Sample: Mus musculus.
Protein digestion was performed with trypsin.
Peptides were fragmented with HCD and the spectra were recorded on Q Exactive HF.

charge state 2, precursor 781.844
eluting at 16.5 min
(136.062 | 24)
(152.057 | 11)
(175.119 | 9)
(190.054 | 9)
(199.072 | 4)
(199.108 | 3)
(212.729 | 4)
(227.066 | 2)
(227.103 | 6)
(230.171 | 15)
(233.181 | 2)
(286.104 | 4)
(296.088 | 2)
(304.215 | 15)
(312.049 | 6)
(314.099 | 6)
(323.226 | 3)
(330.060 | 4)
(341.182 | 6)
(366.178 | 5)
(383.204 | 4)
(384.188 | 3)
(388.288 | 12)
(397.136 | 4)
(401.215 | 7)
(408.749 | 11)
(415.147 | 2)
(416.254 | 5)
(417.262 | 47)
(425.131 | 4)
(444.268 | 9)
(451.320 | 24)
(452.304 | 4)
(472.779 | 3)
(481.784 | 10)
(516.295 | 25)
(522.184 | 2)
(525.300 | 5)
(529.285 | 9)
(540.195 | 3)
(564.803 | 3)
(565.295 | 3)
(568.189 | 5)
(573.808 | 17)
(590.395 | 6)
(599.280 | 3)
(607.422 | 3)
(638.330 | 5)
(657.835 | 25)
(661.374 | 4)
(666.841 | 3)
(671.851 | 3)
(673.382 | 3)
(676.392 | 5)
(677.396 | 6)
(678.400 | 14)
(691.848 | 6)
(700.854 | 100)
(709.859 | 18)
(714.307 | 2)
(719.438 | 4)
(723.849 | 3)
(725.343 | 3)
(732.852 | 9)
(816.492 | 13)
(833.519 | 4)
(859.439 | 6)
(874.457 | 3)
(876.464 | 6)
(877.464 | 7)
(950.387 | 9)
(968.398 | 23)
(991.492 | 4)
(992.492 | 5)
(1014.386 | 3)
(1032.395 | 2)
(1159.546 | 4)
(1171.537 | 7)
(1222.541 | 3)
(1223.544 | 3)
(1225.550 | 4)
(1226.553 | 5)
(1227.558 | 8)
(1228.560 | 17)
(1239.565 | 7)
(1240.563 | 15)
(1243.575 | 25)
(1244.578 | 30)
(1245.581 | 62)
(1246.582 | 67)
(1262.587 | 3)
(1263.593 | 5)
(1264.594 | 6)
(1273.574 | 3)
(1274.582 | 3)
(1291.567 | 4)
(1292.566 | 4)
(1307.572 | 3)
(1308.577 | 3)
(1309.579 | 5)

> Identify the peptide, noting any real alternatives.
{"[Acetyl]-M[Oxidation]EDS[Phospho]EPERK[TMTpro]": "99%"}

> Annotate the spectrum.
451.320 y(1), 607.422 y(2), 833.519 y(4), 417.262 y(4)(2+), 481.784 y(5)(2+), 1244.578 y(7), 190.054 b(1), 590.395 y(2)-17, 719.438 y(3)-17, 816.492 y(4)-17, 408.749 y(4)-17(2+), 472.779 y(5)-18(2+), 516.295 y(6)-98(2+), 1227.558 y(7)-17, 573.808 y(7)-98(2+), 638.330 y(8)-98(2+), 1014.386 b(8)-98, 732.852 p-98(2+), 383.204 int. PER

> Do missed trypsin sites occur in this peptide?
1: after R8.

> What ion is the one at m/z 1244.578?
The ion at m/z 1244.578 is y(7), corresponding to the last 7 residues (DSEPERK), charge 1+.

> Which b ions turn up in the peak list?
b1.